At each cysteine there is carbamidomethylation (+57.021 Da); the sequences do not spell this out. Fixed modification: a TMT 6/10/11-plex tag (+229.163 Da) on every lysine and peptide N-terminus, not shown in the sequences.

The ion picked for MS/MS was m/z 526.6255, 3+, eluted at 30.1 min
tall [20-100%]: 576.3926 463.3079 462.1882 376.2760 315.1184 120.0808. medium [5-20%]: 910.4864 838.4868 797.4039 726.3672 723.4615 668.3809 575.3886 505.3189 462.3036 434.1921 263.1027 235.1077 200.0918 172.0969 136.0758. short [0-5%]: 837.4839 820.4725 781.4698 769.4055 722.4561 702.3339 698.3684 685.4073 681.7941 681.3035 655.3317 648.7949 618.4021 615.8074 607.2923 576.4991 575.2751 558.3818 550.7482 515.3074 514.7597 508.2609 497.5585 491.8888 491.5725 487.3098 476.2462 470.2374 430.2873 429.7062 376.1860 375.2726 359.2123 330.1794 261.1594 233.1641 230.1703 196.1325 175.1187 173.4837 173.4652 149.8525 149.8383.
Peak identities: {"376.2760": "y1", "505.3189": "y2", "668.3809": "y3", "781.4698": "y4", "508.2609": "b2", "655.3317": "b3", "726.3672": "b4", "797.4039": "b5", "910.4864": "b6", "487.3098": "y2-H2O", "698.3684": "a4", "769.4055": "a5", "120.0808": "F immonium", "136.0758": "Y immonium", "230.1703": "cleaved tag"}
Rank 1: YDFAALYEK (0.99)
Chemical formula: C70[13C]8H114N12[15N]2O20
Monoisotopic mass: 1576.8543 Da
Error: +0.2 ppm
Neutral mass: 1576.855 Da

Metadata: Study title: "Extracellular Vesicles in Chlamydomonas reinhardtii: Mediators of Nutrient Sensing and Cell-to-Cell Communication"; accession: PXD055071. Species sampled: Chlamydomonas reinhardtii. Recorded for this sample: material: extracellular vesicles from culture medium. The protease here was trypsin. Measured on Orbitrap Fusion (HCD).